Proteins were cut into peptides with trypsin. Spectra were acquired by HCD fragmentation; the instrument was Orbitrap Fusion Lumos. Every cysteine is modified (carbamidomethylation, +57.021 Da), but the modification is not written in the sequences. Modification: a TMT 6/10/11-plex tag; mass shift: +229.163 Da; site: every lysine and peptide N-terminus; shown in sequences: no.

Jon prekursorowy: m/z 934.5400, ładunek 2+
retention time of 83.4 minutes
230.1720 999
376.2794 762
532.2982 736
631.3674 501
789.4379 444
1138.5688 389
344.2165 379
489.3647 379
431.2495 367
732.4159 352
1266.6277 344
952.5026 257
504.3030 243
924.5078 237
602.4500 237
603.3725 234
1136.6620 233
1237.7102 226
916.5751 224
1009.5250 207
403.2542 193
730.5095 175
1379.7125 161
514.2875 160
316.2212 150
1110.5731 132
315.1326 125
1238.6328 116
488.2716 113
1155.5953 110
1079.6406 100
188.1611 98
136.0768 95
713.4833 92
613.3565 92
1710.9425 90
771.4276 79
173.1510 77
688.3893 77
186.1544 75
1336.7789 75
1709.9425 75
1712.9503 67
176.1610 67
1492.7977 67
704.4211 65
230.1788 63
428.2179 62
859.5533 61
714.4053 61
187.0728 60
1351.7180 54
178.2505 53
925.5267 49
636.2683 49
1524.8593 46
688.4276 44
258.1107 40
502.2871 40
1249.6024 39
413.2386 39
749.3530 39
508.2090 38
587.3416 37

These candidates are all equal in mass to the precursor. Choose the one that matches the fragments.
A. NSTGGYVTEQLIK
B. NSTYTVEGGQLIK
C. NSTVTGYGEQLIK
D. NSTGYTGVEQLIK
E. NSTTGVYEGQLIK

NSTVTGYGEQLIK, candidate C. The number of matched b and y ions is 15 for A, 13 for B, 23 for C, 15 for D and 17 for E.

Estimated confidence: secure, 99%
What each peak is: 230.1720: cleaved tag, 376.2794: y(1), 532.2982: b(3), 631.3674: b(4), 789.4379: b(6), 1138.5688: b(9), 344.2165: b(1), 489.3647: y(2), 431.2495: b(2), 732.4159: b(5), 1266.6277: b(10), 952.5026: b(7), 504.3030: a(3), 924.5078: a(7), 602.4500: y(3), 603.3725: a(4), 1136.6620: y(8), 1237.7102: y(9), 916.5751: y(6), 1009.5250: b(8), 403.2542: a(2), 730.5095: y(4), 1379.7125: b(11), 514.2875: b(3)-H2O, 316.2212: a(1), 1110.5731: a(9), 315.1326: internal GEQ, 1238.6328: a(10), 1079.6406: y(7), 136.0768: imm. Y, 713.4833: y(4)-NH3, 613.3565: b(4)-H2O, 771.4276: b(6)-H2O, 1336.7789: y(10), 1492.7977: b(12), 704.4211: a(5), 428.2179: internal GEQL, 859.5533: y(5), 714.4053: b(5)-H2O, 187.0728: internal GE, 1351.7180: a(11), 925.5267: precursor-H2O++, 1524.8593: y(12), 258.1107: internal EQ, 1249.6024: b(10)-NH3, 413.2386: b(2)-H2O